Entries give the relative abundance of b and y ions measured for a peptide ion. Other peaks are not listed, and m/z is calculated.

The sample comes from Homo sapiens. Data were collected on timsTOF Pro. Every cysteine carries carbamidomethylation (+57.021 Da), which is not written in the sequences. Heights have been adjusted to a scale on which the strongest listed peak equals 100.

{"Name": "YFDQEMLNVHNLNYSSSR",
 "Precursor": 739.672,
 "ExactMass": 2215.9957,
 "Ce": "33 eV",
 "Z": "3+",
 "m_z": [953.939, 702.355, 436.215, 940.448, 767.875, 814.308, 554.225, 896.426, 1077.507, 1027.473],
 "ab": [100, 99, 87, 86, 78, 78, 75, 67, 55, 33],
 "label": ["y16++", "y12++", "y4+", "y8+", "y13++", "b6+", "b4+", "y15++", "y9+", "y17++"]}

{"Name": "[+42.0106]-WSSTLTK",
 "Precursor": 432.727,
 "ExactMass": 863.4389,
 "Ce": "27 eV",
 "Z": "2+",
 "m_z": [361.245, 617.293, 549.324, 504.209, 248.160, 403.161],
 "ab": [100, 78, 64, 64, 55, 52],
 "label": ["y3+", "b5+", "y5+", "b4+", "y2+", "b3+"]}

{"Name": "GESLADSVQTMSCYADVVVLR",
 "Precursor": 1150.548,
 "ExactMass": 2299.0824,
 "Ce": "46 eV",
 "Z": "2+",
 "m_z": [486.340, 387.271, 1094.566, 700.435, 759.352, 573.251, 934.536, 988.458, 288.203, 887.411, 771.472, 1312.639, 1181.598, 1413.687],
 "ab": [100, 81, 52, 51, 49, 45, 44, 40, 36, 36, 35, 22, 16, 5],
 "label": ["y4+", "y3+", "y9+", "y6+", "b8+", "b6+", "y8+", "b10+", "y2+", "b9+", "y7+", "y11+", "y10+", "y12+"]}

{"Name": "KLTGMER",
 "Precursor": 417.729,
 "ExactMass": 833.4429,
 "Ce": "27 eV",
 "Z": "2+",
 "m_z": [706.355, 593.271, 492.223, 531.296, 660.339, 435.202, 343.234, 304.162],
 "ab": [100, 94, 77, 32, 31, 22, 20, 8],
 "label": ["y6+", "y5+", "y4+", "b5+", "b6+", "y3+", "b3+", "y2+"]}

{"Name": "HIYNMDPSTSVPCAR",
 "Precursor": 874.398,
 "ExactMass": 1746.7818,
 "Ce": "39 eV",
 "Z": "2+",
 "m_z": [251.150, 528.257, 414.214, 774.324, 1334.583, 503.239, 659.297, 1089.499, 974.472, 1497.646, 1059.456],
 "ab": [100, 71, 60, 59, 59, 50, 38, 30, 22, 16, 12],
 "label": ["b2+", "b4+", "b3+", "b6+", "y12+", "y4+", "b5+", "y10+", "y9+", "y13+", "b9+"]}

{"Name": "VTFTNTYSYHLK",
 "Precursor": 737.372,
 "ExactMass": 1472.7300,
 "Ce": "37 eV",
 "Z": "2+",
 "m_z": [397.256, 1025.505, 911.462, 647.351, 1126.553, 1273.621, 810.414, 1374.669],
 "ab": [100, 92, 83, 68, 66, 51, 23, 19],
 "label": ["y3+", "y8+", "y7+", "y5+", "y9+", "y10+", "y6+", "y11+"]}

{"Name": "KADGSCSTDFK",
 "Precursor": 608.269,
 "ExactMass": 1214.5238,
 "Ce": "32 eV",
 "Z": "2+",
 "m_z": [597.288, 901.372, 1087.436, 922.357, 1016.399],
 "ab": [100, 91, 81, 70, 61],
 "label": ["y5+", "y8+", "y10+", "b9+", "y9+"]}

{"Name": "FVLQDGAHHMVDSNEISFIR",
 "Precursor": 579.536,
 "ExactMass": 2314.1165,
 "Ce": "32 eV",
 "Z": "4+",
 "m_z": [247.144, 568.769, 868.431, 660.335, 635.388, 675.817, 435.271, 719.333, 522.303, 360.228, 1235.599, 764.430, 590.304, 776.354, 603.314, 1080.532, 1005.490, 731.372],
 "ab": [100, 72, 67, 64, 61, 58, 58, 49, 48, 42, 39, 36, 36, 36, 35, 25, 24, 5],
 "label": ["b2+", "b10++", "b8+", "b6+", "y5+", "b12++", "y3+", "b13++", "y4+", "b3+", "b11+", "y6+", "y10++", "b14++", "b5+", "y9+", "b9+", "b7+"]}

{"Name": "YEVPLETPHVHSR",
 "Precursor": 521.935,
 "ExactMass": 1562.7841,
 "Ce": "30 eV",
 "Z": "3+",
 "m_z": [732.390, 498.278, 586.812, 262.151, 833.438, 366.699, 417.222, 1172.617, 538.286, 962.480, 635.337, 399.210, 1075.564, 636.346, 293.113, 695.344, 481.744],
 "ab": [100, 92, 84, 80, 68, 65, 57, 53, 52, 44, 39, 38, 30, 30, 29, 27, 11],
 "label": ["y6+", "y4+", "y10++", "y2+", "y7+", "y6++", "y7++", "y10+", "y9++", "y8+", "y5+", "y3+", "y9+", "y11++", "b2+", "b12++", "y8++"]}

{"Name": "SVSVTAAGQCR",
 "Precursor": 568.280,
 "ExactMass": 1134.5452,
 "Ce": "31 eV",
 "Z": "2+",
 "m_z": [763.352, 662.304, 463.208, 591.267, 949.452, 862.420, 520.230],
 "ab": [100, 84, 70, 69, 63, 53, 42],
 "label": ["y7+", "y6+", "y3+", "y5+", "y9+", "y8+", "y4+"]}

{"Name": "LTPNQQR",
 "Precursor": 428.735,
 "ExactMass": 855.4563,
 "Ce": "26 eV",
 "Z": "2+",
 "m_z": [642.332, 431.236, 545.279, 303.178, 743.379],
 "ab": [100, 35, 30, 15, 11],
 "label": ["y5+", "y3+", "y4+", "y2+", "y6+"]}